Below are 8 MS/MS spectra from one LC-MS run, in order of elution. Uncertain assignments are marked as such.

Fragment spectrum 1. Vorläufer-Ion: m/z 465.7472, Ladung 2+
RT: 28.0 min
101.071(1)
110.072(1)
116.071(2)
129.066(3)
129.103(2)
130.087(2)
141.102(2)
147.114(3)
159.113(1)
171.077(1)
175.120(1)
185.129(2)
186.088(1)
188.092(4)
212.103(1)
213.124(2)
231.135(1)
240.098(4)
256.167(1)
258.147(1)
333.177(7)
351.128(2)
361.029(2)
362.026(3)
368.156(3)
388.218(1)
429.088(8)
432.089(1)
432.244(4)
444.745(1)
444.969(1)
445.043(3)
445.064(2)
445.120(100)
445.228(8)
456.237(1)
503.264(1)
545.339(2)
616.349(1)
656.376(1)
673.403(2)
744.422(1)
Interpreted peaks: 147.114 = y1 +K | 333.177 = y3 +GE | 432.244 = y4 +V | 545.339 = y5 +L | 129.103 = y1-18 | 130.087 = y1-17 | 258.147 = y2-18 | 240.098 = b2-18 | 368.156 = b3-18 | 101.071 = imm. Q
Best match: EQQLVGEK [85%]; or something else [15%]
Calculated monoisotopic mass: 929.4818 Da
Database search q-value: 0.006

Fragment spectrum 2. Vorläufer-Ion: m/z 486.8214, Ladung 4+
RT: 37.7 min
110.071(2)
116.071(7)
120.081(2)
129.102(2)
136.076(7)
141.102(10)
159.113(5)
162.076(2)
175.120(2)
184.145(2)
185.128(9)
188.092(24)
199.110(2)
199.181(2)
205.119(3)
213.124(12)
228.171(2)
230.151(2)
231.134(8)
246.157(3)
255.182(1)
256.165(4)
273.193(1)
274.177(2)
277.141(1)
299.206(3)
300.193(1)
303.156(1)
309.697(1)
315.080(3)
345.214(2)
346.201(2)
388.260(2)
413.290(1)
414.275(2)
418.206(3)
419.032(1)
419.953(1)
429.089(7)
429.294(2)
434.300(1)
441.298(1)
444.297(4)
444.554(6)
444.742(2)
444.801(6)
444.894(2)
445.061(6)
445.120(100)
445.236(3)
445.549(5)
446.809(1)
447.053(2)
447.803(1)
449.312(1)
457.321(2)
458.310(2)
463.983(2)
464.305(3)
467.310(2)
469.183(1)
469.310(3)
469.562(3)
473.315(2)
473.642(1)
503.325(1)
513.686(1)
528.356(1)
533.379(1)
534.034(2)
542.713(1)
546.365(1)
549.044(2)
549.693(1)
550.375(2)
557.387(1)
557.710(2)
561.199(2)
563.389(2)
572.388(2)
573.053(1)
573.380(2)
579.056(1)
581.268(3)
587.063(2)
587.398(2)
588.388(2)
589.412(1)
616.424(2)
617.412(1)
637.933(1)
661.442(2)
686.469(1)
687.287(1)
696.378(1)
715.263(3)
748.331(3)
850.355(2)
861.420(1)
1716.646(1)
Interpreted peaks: no assignments
Best match: no peptide assigned

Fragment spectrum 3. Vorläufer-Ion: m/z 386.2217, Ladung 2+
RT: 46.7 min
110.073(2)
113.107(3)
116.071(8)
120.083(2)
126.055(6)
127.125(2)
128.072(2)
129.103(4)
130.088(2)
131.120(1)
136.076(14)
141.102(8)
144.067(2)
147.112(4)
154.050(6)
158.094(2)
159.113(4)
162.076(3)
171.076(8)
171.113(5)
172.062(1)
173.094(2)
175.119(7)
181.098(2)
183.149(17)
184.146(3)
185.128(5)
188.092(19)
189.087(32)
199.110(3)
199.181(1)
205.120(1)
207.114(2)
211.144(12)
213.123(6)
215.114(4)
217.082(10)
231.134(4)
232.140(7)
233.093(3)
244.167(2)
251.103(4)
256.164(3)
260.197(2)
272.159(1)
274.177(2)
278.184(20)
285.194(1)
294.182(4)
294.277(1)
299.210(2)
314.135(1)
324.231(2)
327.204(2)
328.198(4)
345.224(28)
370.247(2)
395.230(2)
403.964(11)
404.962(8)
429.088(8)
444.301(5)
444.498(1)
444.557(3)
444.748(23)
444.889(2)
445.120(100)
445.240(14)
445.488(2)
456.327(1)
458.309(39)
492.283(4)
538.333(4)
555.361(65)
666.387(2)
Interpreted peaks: 175.119 = y1 +R | 232.140 = y2 +G | 345.224 = y3 +I | 458.309 = y4 +L | 555.361 = y5 +P | 278.184 = y5^2 | 217.082 = b2 +SE | 314.135 = b3 +P | 158.094 = y1-17 | 215.114 = y2-17 | 328.198 = y3-17 | 538.333 = y5-17 | 666.387 = y6-18 | 189.087 = a2 | 324.231 = internal-PLI
Best match: SEPLIGR [70%]; or something else [30%]

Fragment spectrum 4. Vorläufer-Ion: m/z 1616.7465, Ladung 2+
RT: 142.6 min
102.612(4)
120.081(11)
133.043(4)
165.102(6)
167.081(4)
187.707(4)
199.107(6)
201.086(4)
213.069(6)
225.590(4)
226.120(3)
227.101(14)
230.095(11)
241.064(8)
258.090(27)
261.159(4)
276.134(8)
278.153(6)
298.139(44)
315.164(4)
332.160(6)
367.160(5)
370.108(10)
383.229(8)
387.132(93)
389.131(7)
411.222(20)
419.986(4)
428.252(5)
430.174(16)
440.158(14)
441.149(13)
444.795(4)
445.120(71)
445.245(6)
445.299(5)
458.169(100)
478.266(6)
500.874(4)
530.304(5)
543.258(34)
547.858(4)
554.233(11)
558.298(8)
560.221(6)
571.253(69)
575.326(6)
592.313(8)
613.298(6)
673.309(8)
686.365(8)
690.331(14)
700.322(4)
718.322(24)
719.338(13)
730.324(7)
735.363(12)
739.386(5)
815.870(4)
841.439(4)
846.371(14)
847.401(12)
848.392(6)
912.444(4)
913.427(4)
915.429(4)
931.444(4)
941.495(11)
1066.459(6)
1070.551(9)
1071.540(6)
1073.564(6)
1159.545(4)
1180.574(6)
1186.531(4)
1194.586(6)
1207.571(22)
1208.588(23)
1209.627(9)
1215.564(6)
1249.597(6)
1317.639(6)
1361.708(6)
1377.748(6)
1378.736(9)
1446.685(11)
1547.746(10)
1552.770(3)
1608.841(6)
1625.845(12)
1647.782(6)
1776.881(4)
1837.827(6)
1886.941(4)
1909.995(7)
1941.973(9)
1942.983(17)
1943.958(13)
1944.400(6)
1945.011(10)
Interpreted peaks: no assignments
Best match: no confident match

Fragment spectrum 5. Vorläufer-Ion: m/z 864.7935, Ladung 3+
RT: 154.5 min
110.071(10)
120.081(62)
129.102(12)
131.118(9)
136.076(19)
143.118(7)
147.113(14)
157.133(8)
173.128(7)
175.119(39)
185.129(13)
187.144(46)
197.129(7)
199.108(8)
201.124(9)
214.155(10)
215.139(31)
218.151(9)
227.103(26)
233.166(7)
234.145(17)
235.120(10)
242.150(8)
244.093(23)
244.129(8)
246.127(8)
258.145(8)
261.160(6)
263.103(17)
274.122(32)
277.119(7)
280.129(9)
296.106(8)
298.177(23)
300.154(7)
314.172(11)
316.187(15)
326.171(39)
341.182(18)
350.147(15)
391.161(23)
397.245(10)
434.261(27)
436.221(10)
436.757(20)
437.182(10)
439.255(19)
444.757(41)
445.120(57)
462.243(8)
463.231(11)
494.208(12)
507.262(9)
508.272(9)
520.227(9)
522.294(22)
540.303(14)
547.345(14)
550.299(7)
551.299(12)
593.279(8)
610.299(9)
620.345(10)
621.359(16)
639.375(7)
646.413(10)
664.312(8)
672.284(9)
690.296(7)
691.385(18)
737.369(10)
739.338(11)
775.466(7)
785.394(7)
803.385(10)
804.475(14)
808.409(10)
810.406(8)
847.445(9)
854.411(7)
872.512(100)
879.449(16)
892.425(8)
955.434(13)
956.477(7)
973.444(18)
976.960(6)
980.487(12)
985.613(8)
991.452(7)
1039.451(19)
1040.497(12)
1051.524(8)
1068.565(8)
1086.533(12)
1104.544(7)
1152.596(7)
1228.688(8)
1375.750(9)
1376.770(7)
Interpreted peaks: 147.113 = y1 +K | 234.145 = y2 +S | 434.261 = y4 +TV | 547.345 = y5 +I | 646.413 = y6 +V | 775.466 = y7 +E | 872.512 = y8 +P | 436.757 = y8^2 | 1228.688 = y11 +DQI | 1375.750 = y12 +F | 215.139 = b2 +TL | 316.187 = b3 +T | 803.385 = b8 | 991.452 = b10 +ST | 1104.544 = b11 +L | 129.102 = y1-18 | 197.129 = b2-18 | 298.177 = b3-18 | 397.245 = b4-18 | 973.444 = b10-18 | 1086.533 = b11-18 | 187.144 = a2 | 244.129 = internal-VGS | 258.145 = internal-TVG | 326.171 = internal-PEV | 391.161 = internal-FDQ | 439.255 = internal-IPEV | 540.303 = internal-PEVIT | 639.375 = internal-PEVITV | 120.081 = imm. F
Best match: TLTVGSDESTLIFDQIPEVITVSK [99%]
Calculated monoisotopic mass: 2591.3582 Da
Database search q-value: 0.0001

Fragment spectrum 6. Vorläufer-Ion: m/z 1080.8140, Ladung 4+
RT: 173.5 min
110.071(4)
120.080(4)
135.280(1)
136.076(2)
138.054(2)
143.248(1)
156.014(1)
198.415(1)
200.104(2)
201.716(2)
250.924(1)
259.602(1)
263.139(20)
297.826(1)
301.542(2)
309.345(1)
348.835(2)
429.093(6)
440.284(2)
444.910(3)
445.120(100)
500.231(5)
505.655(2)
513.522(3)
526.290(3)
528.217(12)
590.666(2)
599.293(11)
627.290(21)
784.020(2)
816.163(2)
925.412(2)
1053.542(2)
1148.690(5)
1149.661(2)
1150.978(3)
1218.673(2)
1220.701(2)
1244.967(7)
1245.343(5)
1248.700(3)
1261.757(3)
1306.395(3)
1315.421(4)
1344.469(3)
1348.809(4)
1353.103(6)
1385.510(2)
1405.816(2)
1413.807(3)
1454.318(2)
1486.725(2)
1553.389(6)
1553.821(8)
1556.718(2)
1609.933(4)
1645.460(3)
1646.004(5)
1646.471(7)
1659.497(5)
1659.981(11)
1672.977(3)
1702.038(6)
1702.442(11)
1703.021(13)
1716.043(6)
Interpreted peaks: no assignments
Best match: no reliable match

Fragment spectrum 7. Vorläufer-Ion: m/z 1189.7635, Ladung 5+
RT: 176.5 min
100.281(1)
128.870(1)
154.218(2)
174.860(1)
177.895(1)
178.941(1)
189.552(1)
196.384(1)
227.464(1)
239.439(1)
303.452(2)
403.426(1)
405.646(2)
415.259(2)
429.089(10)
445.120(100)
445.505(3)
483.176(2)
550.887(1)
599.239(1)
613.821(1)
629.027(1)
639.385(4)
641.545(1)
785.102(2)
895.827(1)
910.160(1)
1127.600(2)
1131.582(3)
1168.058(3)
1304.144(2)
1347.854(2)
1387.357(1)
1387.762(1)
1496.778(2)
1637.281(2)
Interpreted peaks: no assignments
Best match: no peptide assigned

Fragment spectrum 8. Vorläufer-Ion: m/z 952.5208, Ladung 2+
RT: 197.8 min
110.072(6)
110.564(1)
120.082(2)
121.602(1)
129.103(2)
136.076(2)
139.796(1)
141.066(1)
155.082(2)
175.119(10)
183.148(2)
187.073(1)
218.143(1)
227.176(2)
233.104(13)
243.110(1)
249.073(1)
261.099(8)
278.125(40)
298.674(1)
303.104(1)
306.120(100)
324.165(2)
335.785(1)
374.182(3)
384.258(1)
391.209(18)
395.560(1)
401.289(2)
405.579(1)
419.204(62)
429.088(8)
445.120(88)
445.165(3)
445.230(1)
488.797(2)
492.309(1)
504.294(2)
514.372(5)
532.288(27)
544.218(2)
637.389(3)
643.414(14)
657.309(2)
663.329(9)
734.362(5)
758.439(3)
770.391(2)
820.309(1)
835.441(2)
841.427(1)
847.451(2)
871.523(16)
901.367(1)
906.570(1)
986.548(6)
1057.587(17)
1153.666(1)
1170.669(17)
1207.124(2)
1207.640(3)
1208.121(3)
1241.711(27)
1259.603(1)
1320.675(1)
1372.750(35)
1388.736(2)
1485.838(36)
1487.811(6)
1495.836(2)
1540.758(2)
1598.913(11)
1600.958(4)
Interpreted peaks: no assignments
Best match: no reliable match

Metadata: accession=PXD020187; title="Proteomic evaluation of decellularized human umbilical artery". Derived from Homo sapiens. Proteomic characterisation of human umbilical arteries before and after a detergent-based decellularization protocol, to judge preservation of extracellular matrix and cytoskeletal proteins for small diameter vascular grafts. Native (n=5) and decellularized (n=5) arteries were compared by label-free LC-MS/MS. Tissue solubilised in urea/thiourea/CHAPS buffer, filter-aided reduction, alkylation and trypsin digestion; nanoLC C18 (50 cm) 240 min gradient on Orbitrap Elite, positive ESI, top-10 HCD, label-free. Protein digestion was performed with trypsin. Fragmentation | HCD.